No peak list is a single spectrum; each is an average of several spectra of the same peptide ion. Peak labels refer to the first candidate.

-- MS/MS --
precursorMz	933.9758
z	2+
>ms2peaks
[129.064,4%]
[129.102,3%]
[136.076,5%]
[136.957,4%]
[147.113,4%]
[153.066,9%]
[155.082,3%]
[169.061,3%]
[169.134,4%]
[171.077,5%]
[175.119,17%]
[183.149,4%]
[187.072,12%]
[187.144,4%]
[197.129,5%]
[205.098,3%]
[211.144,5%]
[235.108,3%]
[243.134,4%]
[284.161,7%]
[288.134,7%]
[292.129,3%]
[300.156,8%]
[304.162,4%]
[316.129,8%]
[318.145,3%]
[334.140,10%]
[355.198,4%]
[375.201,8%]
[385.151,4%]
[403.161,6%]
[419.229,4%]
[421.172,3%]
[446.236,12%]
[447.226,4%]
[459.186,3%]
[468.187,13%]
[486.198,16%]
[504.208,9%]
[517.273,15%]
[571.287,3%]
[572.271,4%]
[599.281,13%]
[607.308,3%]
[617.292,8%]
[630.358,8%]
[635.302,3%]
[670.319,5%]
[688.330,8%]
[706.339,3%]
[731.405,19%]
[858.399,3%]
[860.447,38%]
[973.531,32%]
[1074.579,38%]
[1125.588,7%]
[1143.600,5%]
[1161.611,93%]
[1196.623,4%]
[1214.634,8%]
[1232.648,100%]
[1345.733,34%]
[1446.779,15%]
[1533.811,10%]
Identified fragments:
* 169.061 = b(2)-H2O+
* 175.119 = y(1)+
* 187.072 = b(2)+
* 205.098 = internal GF
* 235.108 = internal FS
* 243.134 = internal IE
* 292.129 = internal GFS
* 304.162 = y(2)+
* 316.129 = b(3)-H2O+
* 334.140 = b(3)+
* 375.201 = y(3)+
* 403.161 = b(4)-H2O+
* 421.172 = b(4)+
* 446.236 = y(4)+
* 504.208 = b(5)-H2O+
* 517.273 = y(5)+
* 607.308 = a(6)+
* 617.292 = b(6)-H2O+
* 630.358 = y(6)+
* 635.302 = b(6)+
* 688.330 = b(7)-H2O+
* 706.339 = b(7)+
* 731.405 = y(7)+
* 860.447 = y(8)+
* 973.531 = y(9)+
* 1074.579 = y(10)+
* 1143.600 = y(11)-H2O+
* 1161.611 = y(11)+
* 1214.634 = y(12)-H2O+
* 1232.648 = y(12)+
* 1345.733 = y(13)+
* 1446.779 = y(14)+
* 1533.811 = y(15)+
ID: EGFSTLASTIETLAAAER
Estimated confidence: very high
Modifications: none; Formula: C80H131N21O30; Theoretical neutral mass: 1865.9371 Da; Share of listed intensity explained: 76%; Backbone bonds with an ion: 16 of 17

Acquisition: Taxonomy: Escherichia coli. Fragmentation was done with HCD.